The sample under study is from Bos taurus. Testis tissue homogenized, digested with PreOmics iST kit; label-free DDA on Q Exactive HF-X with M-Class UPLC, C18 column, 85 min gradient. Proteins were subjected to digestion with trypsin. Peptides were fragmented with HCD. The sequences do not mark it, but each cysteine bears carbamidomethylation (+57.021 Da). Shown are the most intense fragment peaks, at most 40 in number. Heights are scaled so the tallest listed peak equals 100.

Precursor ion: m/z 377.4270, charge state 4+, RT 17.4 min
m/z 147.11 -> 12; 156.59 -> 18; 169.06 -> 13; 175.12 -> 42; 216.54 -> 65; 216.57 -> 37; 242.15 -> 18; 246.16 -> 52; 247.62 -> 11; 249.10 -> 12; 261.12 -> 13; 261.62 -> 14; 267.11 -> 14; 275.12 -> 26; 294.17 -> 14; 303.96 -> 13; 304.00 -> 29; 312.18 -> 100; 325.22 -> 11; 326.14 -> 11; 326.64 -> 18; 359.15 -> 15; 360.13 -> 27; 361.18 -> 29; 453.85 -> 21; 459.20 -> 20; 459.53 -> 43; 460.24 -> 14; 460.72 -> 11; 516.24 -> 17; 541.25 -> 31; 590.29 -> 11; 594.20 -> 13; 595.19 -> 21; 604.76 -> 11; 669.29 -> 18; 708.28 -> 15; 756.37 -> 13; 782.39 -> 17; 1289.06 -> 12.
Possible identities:
  IQGCEHLQNDHR | 99%
Molecular formula: C60H95N23O21S | Precursor mass error: -0.3 ppm | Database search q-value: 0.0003 | From protein: Tensin 3 (TNS3, A0A3Q1MGZ2) | Location: 536-547 | Taxon: Bos taurus | Precursor neutral mass: 1505.679 Da | Order taken from the database: I1-Q2, E5-H6, L7-Q8, N9-D10
Interpreted peaks: 175.12: y1; 312.18: y2; 156.59: y2^2; 541.25: y4; 782.39: y6; 604.76: y9^2; 242.15: b2; 459.20: b4; 294.17: y2-18; 326.64: y5-17^2; 708.28: b6-17